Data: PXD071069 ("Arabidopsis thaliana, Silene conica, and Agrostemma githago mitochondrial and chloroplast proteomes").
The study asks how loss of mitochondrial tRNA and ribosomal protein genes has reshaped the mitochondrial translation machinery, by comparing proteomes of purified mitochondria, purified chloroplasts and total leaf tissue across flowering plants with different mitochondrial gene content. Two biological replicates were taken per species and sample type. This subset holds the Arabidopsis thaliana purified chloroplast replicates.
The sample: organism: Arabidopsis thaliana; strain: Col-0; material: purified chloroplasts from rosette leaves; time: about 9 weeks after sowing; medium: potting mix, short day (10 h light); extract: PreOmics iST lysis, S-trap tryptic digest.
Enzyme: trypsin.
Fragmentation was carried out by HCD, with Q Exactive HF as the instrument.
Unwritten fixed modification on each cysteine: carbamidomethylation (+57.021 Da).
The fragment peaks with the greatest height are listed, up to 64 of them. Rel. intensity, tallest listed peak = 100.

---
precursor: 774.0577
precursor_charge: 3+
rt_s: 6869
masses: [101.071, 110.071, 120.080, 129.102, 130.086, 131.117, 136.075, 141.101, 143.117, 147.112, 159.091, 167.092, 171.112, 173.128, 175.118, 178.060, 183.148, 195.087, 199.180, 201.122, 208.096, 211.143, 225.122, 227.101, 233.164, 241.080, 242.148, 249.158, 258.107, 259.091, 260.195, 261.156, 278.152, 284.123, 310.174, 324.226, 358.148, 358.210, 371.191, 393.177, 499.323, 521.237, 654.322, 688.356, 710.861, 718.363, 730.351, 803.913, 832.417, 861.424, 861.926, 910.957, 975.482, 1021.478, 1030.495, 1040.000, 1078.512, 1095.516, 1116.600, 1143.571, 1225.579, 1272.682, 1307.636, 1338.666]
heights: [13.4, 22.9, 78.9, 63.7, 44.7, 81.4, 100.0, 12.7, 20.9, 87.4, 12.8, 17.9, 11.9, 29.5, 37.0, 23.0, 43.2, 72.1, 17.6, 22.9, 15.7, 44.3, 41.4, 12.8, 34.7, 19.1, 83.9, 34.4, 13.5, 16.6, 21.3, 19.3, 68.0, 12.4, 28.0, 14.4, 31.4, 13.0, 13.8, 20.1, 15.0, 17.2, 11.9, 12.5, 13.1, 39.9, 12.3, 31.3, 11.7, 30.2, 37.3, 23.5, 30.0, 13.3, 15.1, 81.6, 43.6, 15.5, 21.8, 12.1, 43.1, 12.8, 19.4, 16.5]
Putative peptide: LQEEVDSVIGDRFPTIQDMK (very high)
Modifications: none; Chemical formula: C100H162N26O35S; Monoisotopic mass: 2319.1417 Da; Intensity explained: 45%; Cleavages seen: 12 of 19
Peak annotations: Q immonium = 101.071, F immonium = 120.080, y1-18 = 129.102, y1-17 = 130.086, y1 = 147.112, b2-17 = 225.122, b2 = 242.148, y2 = 278.152, b3 = 371.191, y3 = 393.177, y4 = 521.237, y11(2+) = 654.322, y12(2+) = 710.861, y14(2+) = 803.913, y7 = 832.417, y15(2+) = 861.424, y15(2+) isotope = 861.926, y16(2+) = 910.957, y17(2+) = 975.482, y18(2+) = 1040.000, b19-18(2+) = 1078.512, y19-17(2+) = 1095.516, y11 = 1307.636